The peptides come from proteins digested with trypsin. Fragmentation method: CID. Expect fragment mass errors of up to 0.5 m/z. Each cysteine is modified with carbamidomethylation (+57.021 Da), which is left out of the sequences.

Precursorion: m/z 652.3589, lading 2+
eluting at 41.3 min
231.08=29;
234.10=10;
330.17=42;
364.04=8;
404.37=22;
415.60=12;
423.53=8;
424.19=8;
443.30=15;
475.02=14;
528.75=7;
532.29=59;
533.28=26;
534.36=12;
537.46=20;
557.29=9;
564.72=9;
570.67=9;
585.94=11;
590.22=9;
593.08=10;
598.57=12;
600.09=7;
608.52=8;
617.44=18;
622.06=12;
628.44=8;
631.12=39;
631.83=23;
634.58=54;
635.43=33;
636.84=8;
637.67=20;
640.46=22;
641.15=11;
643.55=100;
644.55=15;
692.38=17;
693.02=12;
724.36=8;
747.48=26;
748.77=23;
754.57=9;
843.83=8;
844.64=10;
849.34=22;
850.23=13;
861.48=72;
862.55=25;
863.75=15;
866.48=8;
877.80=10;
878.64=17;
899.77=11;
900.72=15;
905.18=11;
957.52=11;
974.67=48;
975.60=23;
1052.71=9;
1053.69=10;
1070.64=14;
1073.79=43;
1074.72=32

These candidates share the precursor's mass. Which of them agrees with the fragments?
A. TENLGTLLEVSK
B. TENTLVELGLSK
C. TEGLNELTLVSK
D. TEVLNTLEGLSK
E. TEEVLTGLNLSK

D, namely TEVLNTLEGLSK.

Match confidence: firm
Peak labels: {"231.08": "b2", "234.10": "y2", "330.17": "b3", "404.37": "y4", "443.30": "b4", "533.28": "y5", "534.36": "y5 13C", "537.46": "y10^2+", "557.29": "b5", "628.44": "y6-H2O", "643.55": "p-H2O^2+", "747.48": "y7", "861.48": "y8", "862.55": "y8 13C", "957.52": "b9", "974.67": "y9", "975.60": "y9 13C", "1070.64": "b10", "1073.79": "y10", "1074.72": "y10 13C"}